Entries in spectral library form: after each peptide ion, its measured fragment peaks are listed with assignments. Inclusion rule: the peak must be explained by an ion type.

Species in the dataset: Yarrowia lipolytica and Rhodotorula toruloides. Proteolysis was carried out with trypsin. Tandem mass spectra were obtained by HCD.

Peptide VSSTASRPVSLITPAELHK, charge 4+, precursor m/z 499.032
- 110.071;46 imm(H)
- 129.102;34 y1-H2O
- 159.113;187 a2
- 169.097;44 b2-H2O
- 187.108;166 b2
- 215.139;37 int. IT
- 256.129;34 b3-H2O
- 266.161;42 y2-H2O
- 284.171;95 y2
- 338.693;86 y6-H2O 2+
- 347.698;446 y6 2+
- 389.217;31 y7-H2O 2+
- 397.255;54 y3
- 398.222;178 y7 2+
- 477.755;51 b10-H2O 2+
- 486.760;52 b10 2+
- 526.299;58 y4
- 534.299;85 b11-H2O 2+
- 543.302;70 b11 2+
- 597.336;127 y5
- 632.018;33 y18 3+
- 676.378;56 y6-H2O
- 694.388;1000 y6
- 768.399;43 b8-H2O
- 774.447;71 y14 2+
- 777.425;32 y7-H2O
- 786.409;103 b8
- 795.435;418 y7
- 809.967;178 y15 2+
- 860.491;129 y16 2+
- 908.518;93 y8
- 954.498;39 b10-H2O
- 972.509;98 b10
- 1085.592;186 b11
Certainty: 0.99

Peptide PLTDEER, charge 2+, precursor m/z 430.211
- 158.091;24 y1-NH3
- 175.118;108 y1
- 183.148;593 a2
- 211.143;168 b2
- 215.139;13 int. LT
- 217.081;18 int. TD
- 287.134;12 y2-NH3
- 304.160;159 y2
- 312.190;39 b3
- 346.124;12 int. TDE
- 372.680;15 y6-H2O 2+
- 421.206;135 prec-H2O 2+
- 427.217;17 b4
- 433.203;162 y3
- 475.165;12 int. TDEE
- 548.231;103 y4
- 556.261;16 b5
- 631.264;28 y5-H2O
- 632.246;19 y5-NH3
- 649.278;1000 y5
- 744.352;80 y6-H2O
- 745.328;13 y6-NH3
- 762.362;577 y6
Certainty: 0.99

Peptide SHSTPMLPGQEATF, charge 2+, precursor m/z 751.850
- 110.071;78 imm(H)
- 120.081;79 imm(F)
- 166.086;80 y1
- 186.086;35 int. GQ
- 225.097;159 b2
- 267.134;281 y2
- 283.140;237 int. PGQ
- 312.129;84 b3
- 395.167;184 b4-H2O
- 412.183;286 int. PGQE
- 413.180;153 b4
- 483.221;252 int. PGQEA
- 583.270;153 b11 2+
- 618.784;62 b12 2+
- 623.263;77 b6-H2O
- 641.278;132 b6
- 660.315;55 b13-H2O 2+
- 731.341;169 y7-H2O
- 736.349;299 b7-H2O
- 742.855;97 prec-H2O 2+
- 749.351;787 y7
- 754.360;1000 b7
- 1036.481;98 b10
- 1165.533;103 b11
- 1236.580;224 b12
Certainty: 0.99

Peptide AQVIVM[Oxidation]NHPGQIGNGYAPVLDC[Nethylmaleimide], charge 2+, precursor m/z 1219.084
- 169.096;36 int. AP
- 169.132;170 int. PV-CO
- 197.127;174 int. PV
- 200.102;135 b2
- 247.073;144 y1
- 299.170;158 b3
- 310.211;167 int. PVL
- 362.100;70 y2
- 381.247;51 int. APVL
- 425.238;275 int. PVLD
- 475.184;207 y3
- 511.327;63 b5
- 671.306;1000 y5
- 742.342;244 y6
- 848.415;96 b16 2+
- 875.428;78 b17-NH3 2+
- 909.459;160 b8
- 981.997;111 b19 2+
- 1191.597;103 b11
- 1276.676;59 a12
- 1304.675;95 b12
- 1475.728;99 b14
- 1631.825;57 b16-CH4SO
- 1695.816;229 b16
- 1702.863;128 b17-CH4SO
- 1738.864;66 a17
- 1749.838;72 b17-NH3
- 1766.857;556 b17
Certainty: 0.85
Lower-ranked matches: AQVIVMNH[Oxidation]PGQIGNGYAPVLDC[Nethylmaleimide] 0.15